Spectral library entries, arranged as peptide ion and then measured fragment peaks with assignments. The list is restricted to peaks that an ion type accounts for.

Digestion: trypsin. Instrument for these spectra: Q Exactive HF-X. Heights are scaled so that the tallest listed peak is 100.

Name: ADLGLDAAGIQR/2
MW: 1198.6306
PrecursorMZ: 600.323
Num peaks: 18
101.070 10 imm Q
158.091 11 y1-NH3
159.075 19 a2
175.118 56 y1
187.070 24 b2
272.157 10 a3
286.139 28 int(DLG)
300.152 17 b3
303.174 12 y2
357.173 32 b4
399.223 13 int(DLGL)
473.281 37 y4
544.317 44 y5
615.355 70 y6
730.379 100 y7
843.465 26 y8
900.482 82 y9
1013.566 9 y10
Assignment confidence: high, 99%

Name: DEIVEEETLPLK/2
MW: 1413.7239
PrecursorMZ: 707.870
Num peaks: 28
102.055 3 imm E
129.102 9 y1-H2O
130.086 5 y1-NH3
147.112 15 y1
183.148 8 int(LP-CO)
185.164 9 int(IV-CO)
201.123 5 int(VE-CO)
211.143 9 int(LP)
213.159 6 int(IV)
215.137 2 int(TL)
217.081 34 a2
229.118 6 int(VE)
245.075 100 b2
259.091 2 int(EE)
260.196 6 y2
330.163 6 a3
339.237 4 y3-H2O
357.248 64 y3
358.159 34 b3
457.225 4 b4
470.331 10 y4
489.182 3 int(EEET)
571.380 6 y5
700.417 8 y6
829.466 15 y7
940.487 8 y8-H2O
958.503 31 y8
1057.573 29 y9
Assignment confidence: high, 99%

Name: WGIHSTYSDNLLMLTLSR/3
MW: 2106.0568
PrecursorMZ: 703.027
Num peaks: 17
104.053 13 imm M
110.071 10 imm H
136.075 26 imm Y
159.091 30 imm W
175.119 44 y1
375.233 14 y3
476.281 44 y4
515.222 13 b9-H2O++
524.227 15 b9++
581.251 17 b10++
589.363 59 y5
637.791 11 b11++
638.294 15 b11++ isotope
720.405 100 y6
833.488 53 y7
1047.455 16 b9
1161.489 38 b10
Assignment confidence: high, 99%

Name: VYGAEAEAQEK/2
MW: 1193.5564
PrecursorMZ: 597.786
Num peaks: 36
101.071 3 imm Q
102.055 3 imm E
129.065 5 int(GA)
129.102 6 y1-H2O
130.086 3 y1-NH3
136.075 100 imm Y
147.112 5 y1
173.092 1 int(AE-CO)
183.076 2 int(AE-H2O)
200.102 3 int(AQ)
201.086 7 int(AE)
221.091 9 int(YG)
235.143 77 a2
258.108 7 int(QE)
258.144 3 y2-H2O
263.137 14 b2
272.123 4 int(AEA)
276.155 4 y2
292.128 6 int(YGA)
311.135 3 int(EAQ-H2O)
320.158 14 b3
329.144 7 int(EAQ)
386.205 6 y3-H2O
387.189 7 y3-NH3
404.213 6 y3
421.172 3 int(YGAE)
458.187 4 int(EAQE)
475.250 20 y4
586.277 2 y5-H2O
604.296 8 y5
675.331 19 y6
804.370 14 y7
875.405 8 y8
914.413 2 y9-H2O
932.429 53 y9
1095.484 9 y10
Assignment confidence: high, 99%

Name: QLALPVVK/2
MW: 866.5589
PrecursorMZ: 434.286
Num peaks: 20
101.070 9 a1
129.102 68 y1-H2O
130.086 33 y1-NH3
147.112 64 y1
214.153 30 a2
224.138 15 b2-H2O
225.122 8 b2-NH3
229.153 10 y2-NH3
246.179 45 y2
282.181 11 int(ALP)
295.174 16 b3-H2O
296.194 24 int(PVV)
381.247 14 int(ALPV)
408.260 43 b4-H2O
425.273 39 y4-NH3
442.300 100 y4
505.311 9 b5-H2O
555.381 17 y5
604.380 30 b6-H2O
626.419 45 y6
Assignment confidence: high, 99%